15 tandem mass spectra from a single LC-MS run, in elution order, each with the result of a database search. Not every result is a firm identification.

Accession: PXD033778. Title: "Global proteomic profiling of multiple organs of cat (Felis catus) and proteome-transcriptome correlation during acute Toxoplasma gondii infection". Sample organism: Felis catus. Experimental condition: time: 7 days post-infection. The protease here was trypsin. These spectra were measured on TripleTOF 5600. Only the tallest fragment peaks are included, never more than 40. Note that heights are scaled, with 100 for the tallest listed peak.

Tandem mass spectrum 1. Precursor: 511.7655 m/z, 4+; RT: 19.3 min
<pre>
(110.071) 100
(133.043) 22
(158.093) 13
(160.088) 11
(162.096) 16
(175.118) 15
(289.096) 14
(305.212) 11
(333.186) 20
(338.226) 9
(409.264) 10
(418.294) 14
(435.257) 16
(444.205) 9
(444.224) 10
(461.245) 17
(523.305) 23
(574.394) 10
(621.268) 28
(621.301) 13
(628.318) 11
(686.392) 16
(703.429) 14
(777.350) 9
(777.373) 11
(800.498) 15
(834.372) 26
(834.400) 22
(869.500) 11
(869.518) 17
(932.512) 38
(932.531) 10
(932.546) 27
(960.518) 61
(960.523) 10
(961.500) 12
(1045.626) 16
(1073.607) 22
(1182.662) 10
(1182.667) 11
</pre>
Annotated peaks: 175.118 y1 +R, 333.186 y3 +GT, 461.245 y4 +Q, 621.268 y5 +C[+57.0215], 777.373 y7 +GV, 834.400 y8 +G, 418.294 b1 +[+304.2054]-L, 574.394 b2 +R, 703.429 b3 +E, 800.498 b4 +P, 960.523 b5 +C[+57.0215], 1073.607 b6 +L, 158.093 y1-NH3, 444.224 y4-NH3, 932.531 a5, 289.096 int C[+57.0215]Q, 110.071 H immonium, 133.043 C(cam) immonium, 305.212 intact tag
Proposed peptide: [+304.2054]-LREPC[+57.0215]LHGGVC[+57.0215]QGTR - firm
Mass error: -3.9 ppm | Bond coverage: 12 of 14

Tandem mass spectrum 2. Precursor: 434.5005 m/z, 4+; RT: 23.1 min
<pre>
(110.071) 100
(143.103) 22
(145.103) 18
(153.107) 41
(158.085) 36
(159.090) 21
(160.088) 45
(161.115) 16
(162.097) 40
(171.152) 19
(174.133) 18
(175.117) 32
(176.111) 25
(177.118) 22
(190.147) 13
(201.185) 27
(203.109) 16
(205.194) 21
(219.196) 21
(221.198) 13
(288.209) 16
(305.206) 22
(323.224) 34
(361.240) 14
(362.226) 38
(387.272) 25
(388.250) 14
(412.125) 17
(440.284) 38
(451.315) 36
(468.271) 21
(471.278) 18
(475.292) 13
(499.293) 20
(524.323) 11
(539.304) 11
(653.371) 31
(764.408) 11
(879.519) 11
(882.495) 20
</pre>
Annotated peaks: 175.117 y1 +R, 387.272 y3 +VL, 524.323 y4 +H, 653.371 y5 +E, 882.495 y7 +TQ, 499.293 b2 +[+304.2054]-GH, 764.408 y6-NH3, 110.071 H immonium
Proposed peptide: [+304.2054]-GHQLLTQEHVLR - firm
Mass error: -6.6 ppm | Bond coverage: 6 of 11

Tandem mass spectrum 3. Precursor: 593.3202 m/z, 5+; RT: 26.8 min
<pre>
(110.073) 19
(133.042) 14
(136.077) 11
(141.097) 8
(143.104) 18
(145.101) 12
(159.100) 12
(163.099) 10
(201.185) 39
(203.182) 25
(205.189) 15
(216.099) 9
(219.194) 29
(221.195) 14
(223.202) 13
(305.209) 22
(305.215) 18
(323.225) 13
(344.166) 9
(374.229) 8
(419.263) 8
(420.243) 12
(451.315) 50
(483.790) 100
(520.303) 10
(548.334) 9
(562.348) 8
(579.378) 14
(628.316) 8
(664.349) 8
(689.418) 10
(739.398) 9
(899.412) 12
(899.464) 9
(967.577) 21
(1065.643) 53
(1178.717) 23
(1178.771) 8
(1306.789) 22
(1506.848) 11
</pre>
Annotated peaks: 451.315 y1 +K[+304.2054], 579.378 y2 +Q, 739.398 y3 +C[+57.0215], 419.263 b1 +[+304.2054]-N, 483.790 b3(2+) +K[+304.2054]D, 1065.643 b4 +V, 1178.717 b5 +L, 1306.789 b6 +Q, 689.418 b7(2+) +A, 1506.848 b8 +E, 562.348 y2-NH3, 548.334 int K[+304.2054]D, 133.042 C(cam) immonium, 305.209 intact tag
Proposed peptide: [+304.2054]-NK[+304.2054]DVLQAETSQQLC[+57.0215]C[+57.0215]QK[+304.2054] - firm
Mass error: -4.5 ppm | Bond coverage: 10 of 16

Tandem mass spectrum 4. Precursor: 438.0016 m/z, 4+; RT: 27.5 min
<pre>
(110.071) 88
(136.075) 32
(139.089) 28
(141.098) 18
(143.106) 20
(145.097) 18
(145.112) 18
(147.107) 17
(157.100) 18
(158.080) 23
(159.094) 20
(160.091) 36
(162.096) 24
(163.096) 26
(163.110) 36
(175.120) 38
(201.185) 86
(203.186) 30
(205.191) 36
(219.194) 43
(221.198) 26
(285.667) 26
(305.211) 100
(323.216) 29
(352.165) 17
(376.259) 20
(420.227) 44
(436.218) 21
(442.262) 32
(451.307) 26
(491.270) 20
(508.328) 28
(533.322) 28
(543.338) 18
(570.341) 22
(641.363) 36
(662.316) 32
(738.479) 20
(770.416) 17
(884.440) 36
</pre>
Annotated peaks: 570.341 b2 +[+304.2054]-HQ, 285.667 b2(2+), 641.363 b3 +A, 770.416 b4 +E, 884.440 b5 +N, 110.071 H immonium, 305.211 intact tag
Proposed peptide: [+304.2054]-HQAENLLMGK[+304.2054] - good
Mass error: -5.2 ppm | Bond coverage: 4 of 9

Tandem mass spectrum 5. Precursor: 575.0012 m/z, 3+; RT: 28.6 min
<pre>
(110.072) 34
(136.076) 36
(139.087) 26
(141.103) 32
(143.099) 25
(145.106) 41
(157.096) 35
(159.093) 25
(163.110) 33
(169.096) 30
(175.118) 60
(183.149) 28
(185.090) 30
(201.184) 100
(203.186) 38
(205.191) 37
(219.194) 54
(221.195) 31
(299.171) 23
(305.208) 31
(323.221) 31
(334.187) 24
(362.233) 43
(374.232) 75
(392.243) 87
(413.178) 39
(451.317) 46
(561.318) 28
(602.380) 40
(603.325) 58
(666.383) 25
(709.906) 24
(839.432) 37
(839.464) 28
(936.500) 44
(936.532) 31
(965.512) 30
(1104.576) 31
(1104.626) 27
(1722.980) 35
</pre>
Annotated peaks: 175.118 y1 +R, 603.325 y5, 561.318 y10(2+), 666.383 y12(2+) +PL, 392.243 b1 +[+304.2054]-S, 602.380 b3 +PL, 936.500 y8-NH3
Proposed peptide: [+304.2054]-SPLPAPPRPFPSR - good
Mass error: -3.8 ppm | Bond coverage: 4 of 12

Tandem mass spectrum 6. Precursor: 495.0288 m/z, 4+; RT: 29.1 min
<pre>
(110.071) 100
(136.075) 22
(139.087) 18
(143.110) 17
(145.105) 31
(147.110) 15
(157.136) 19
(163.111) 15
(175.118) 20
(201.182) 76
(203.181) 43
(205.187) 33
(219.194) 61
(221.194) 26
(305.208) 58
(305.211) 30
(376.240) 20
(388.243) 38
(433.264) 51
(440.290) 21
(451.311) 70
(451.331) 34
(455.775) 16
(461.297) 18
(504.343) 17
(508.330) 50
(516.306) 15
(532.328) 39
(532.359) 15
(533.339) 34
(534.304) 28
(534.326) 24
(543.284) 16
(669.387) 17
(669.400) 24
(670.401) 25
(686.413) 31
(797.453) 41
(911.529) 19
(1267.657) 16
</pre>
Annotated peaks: 451.311 y1 +K[+304.2054], 508.330 y2 +G, 534.304 y7(2+), 433.264 b2 +[+304.2054]-GA, 532.328 b3 +V, 669.400 b4 +H, 797.453 b5 +Q, 455.775 b6(2+) +L, 1267.657 b9-H2O, 504.343 a3, 110.071 H immonium, 305.211 intact tag
Proposed peptide: [+304.2054]-GAVHQLC[+57.0215]QSLAGK[+304.2054] - firm
Mass error: -11.4 ppm | Bond coverage: 7 of 12

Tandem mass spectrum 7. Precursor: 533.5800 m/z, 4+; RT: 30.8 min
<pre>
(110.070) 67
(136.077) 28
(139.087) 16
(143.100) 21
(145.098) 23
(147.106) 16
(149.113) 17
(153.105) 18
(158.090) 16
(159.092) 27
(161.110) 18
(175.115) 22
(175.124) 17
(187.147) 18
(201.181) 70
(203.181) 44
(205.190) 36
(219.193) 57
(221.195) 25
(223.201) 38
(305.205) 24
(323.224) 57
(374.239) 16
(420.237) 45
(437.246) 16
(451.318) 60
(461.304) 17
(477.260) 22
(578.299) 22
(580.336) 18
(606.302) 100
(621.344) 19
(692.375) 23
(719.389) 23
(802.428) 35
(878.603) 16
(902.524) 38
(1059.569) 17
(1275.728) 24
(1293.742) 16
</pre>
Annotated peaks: 451.318 y1 +K[+304.2054], 420.237 b1 +[+304.2054]-D, 477.260 b2 +G, 606.302 b3 +E, 719.389 b4 +L, 802.428 b5-H2O
Proposed peptide: [+304.2054]-DGELTLTTLK[+304.2054]K[+304.2054] - firm
Mass error: -5.6 ppm | Bond coverage: 5 of 10

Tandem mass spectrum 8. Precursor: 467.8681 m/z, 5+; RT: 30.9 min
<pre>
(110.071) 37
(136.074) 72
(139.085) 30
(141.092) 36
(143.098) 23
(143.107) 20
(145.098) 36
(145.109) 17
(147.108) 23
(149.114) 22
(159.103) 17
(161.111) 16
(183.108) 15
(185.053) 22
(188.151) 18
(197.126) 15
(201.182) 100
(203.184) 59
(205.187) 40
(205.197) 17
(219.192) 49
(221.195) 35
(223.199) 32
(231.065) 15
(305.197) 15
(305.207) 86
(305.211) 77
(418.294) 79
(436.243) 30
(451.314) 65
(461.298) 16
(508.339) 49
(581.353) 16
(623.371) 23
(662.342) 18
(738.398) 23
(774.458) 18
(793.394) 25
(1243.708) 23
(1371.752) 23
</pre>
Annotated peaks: 451.314 y1 +K[+304.2054], 508.339 y2 +G, 623.371 y3 +D, 738.398 y4 +D, 418.294 b1 +[+304.2054]-L, 581.353 b2 +Y, 1243.708 b5 +K[+304.2054]DD, 1371.752 b6 +Q, 136.074 Y immonium, 305.211 intact tag
Proposed peptide: [+304.2054]-LYK[+304.2054]DDQLLDDGK[+304.2054] - firm
Mass error: -6.7 ppm | Bond coverage: 8 of 11

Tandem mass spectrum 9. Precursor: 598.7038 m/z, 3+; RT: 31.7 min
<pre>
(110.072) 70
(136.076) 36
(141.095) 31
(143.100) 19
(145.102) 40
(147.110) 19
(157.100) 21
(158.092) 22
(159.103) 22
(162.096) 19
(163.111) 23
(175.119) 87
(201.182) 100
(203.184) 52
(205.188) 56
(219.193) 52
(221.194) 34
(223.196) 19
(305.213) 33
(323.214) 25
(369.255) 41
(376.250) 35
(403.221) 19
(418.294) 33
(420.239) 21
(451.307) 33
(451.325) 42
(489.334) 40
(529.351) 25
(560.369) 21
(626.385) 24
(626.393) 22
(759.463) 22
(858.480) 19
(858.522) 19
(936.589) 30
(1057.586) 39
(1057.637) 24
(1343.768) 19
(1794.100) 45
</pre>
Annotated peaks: 175.119 y1 +R, 529.351 y4 +LLQ, 1057.586 y9, 369.255 b1(2+) +[+304.2054]-K[+304.2054], 158.092 y1-NH3, 1794.100 parent, 305.213 intact tag
Proposed peptide: [+304.2054]-K[+304.2054]AQVTELLQR - good
Mass error: -4.9 ppm | Bond coverage: 3 of 9

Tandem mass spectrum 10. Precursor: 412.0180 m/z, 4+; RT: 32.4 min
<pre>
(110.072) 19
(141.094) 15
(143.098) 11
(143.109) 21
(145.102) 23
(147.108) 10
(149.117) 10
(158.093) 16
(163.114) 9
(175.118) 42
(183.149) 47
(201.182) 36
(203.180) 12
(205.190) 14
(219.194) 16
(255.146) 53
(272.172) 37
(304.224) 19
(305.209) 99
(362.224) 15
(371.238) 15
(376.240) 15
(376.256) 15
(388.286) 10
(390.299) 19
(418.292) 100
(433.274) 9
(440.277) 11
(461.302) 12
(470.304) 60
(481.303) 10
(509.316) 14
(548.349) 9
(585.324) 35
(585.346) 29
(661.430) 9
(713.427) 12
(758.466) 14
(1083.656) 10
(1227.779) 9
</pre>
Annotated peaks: 175.118 y1 +R, 272.172 y2 +P, 371.238 y3 +V, 470.304 y4 +V, 585.346 y5 +D, 509.316 y6(2+) +K[+304.2054], 1227.779 y8 +PL, 418.292 b1 +[+304.2054]-I, 158.093 y1-NH3, 255.146 y2-NH3, 390.299 a1, 758.466 int PLK[+304.2054]D, 305.209 intact tag
Proposed peptide: [+304.2054]-IPLK[+304.2054]DVVPR - firm
Mass error: -7.2 ppm | Bond coverage: 7 of 8

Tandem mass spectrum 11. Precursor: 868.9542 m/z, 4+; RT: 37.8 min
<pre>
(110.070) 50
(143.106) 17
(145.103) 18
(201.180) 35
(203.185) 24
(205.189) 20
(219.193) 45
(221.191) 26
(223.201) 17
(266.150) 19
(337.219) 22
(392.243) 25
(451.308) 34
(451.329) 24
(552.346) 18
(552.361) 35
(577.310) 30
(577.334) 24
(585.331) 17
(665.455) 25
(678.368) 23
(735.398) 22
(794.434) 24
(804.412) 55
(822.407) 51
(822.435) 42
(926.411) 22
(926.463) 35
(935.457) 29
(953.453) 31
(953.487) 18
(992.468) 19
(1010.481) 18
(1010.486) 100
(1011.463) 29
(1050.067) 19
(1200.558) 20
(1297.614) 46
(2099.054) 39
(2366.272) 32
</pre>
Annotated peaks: 552.361 y2 +TK[+304.2054], 665.455 y3 +L, 1050.067 y15(2+), 2366.272 y18 +PAV, 392.243 b1 +[+304.2054]-S, 577.334 b3 +GQ, 678.368 b4 +T, 735.398 b5 +G, 822.435 b6 +S, 953.453 b7 +M, 1010.486 b8 +G, 804.412 b6-H2O, 935.457 b7-H2O, 992.468 b8-H2O, 794.434 a6, 266.150 int PPA, 110.070 H immonium
Proposed peptide: [+304.2054]-SGQTGSMGPPAVPPSFRPEDELEHLTK[+304.2054] - good
Mass error: -1.2 ppm | Bond coverage: 11 of 26

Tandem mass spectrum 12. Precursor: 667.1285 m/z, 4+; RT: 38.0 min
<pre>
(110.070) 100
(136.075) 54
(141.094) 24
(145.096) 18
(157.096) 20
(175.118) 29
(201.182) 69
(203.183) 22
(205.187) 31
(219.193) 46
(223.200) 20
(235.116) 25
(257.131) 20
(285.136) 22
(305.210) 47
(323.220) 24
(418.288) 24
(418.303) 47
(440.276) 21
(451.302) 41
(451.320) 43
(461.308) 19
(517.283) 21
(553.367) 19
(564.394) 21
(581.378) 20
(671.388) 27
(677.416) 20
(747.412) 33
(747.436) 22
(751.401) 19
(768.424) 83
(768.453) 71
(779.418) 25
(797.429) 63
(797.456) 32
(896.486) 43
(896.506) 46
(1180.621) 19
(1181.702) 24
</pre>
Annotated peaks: 175.118 y1 +R, 671.388 y6, 768.424 y7 +P, 418.303 b1 +[+304.2054]-L, 797.429 b4 +YSE, 896.506 b5 +V, 517.283 b6(2+) +H, 1180.621 b7 +F, 751.401 y7-NH3, 779.418 b4-H2O, 553.367 a2, 285.136 int HF, 110.070 H immonium, 136.075 Y immonium, 305.210 intact tag
Proposed peptide: [+304.2054]-LYSEVHFTLAK[+304.2054]PPSVVNR - good
Mass error: -13.6 ppm | Bond coverage: 8 of 17

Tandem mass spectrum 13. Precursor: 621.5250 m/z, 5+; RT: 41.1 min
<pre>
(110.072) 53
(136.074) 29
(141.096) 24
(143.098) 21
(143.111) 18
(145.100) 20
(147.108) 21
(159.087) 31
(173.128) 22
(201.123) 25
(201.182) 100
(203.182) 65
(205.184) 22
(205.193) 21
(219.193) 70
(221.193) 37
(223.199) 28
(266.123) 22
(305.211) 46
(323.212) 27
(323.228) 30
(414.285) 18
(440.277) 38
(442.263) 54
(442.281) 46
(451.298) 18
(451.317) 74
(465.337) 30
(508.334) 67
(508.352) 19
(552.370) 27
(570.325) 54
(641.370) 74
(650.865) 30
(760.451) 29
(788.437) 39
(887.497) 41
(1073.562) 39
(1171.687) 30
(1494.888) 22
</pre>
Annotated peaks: 451.317 y1 +K[+304.2054], 508.334 y2 +G, 442.263 b1 +[+304.2054]-H, 570.325 b2 +Q, 641.370 b3 +A, 788.437 b4 +F, 887.497 b5 +V, 1073.562 b7 +AD, 110.072 H immonium, 305.211 intact tag
Proposed peptide: [+304.2054]-HQAFVADLASHQGWLDSIDAEGK[+304.2054] - good
Mass error: -3.2 ppm | Bond coverage: 8 of 22

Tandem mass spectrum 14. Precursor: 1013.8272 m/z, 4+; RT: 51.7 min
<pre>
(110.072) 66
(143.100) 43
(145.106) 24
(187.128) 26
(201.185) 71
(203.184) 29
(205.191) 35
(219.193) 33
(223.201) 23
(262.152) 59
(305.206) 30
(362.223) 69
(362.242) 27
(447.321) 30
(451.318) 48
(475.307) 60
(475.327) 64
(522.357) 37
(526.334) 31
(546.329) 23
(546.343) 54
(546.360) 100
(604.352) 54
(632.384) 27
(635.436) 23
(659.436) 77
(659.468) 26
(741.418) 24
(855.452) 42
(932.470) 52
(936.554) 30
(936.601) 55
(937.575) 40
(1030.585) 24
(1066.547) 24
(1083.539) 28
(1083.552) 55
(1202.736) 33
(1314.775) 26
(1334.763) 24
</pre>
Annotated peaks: 451.318 y1 +K[+304.2054], 522.357 y2 +A, 635.436 y3 +L, 936.601 y6 +PGF, 475.327 b2 +[+304.2054]-GI, 546.360 b3 +A, 659.436 b4 +L, 447.321 a2
Proposed peptide: [+304.2054]-GIALPADTAEELRDIIGMDK[+304.2054]PTSLPGFLAK[+304.2054] - tentative

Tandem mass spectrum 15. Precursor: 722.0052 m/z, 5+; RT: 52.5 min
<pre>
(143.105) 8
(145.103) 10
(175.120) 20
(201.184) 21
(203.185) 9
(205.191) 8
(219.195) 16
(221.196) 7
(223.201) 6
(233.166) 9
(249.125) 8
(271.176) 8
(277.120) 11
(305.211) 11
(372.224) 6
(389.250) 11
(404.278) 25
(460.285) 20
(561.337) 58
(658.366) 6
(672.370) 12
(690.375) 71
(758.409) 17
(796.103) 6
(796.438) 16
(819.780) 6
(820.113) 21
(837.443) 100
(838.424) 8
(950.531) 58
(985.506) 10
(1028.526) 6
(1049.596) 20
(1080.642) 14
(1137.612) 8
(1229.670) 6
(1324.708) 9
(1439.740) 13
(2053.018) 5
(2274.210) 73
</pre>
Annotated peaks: 175.120 y1 +R, 389.250 y3 +TL, 460.285 y4 +A, 561.337 y5 +T, 690.375 y6 +E, 837.443 y7 +F, 950.531 y8 +L, 1049.596 y9 +V, 404.278 b1 +[+304.2054]-V, 1080.642 b4 +K[+304.2054]ED, 1324.708 b6 +ED, 1439.740 b7 +D, 658.366 b9(3+) +K[+304.2054]T, 2274.210 b12 +VSD, 1137.612 b12(2+), 796.438 b13(3+) +L, 1229.670 b14(2+) +A, 820.113 b14(3+), 271.176 y2-NH3, 372.224 y3-NH3, 672.370 y6-H2O, 305.211 intact tag
Proposed peptide: [+304.2054]-VK[+304.2054]EDEDDK[+304.2054]TVSDLAVVLFETATLR - firm
Mass error: -2.0 ppm | Bond coverage: 16 of 23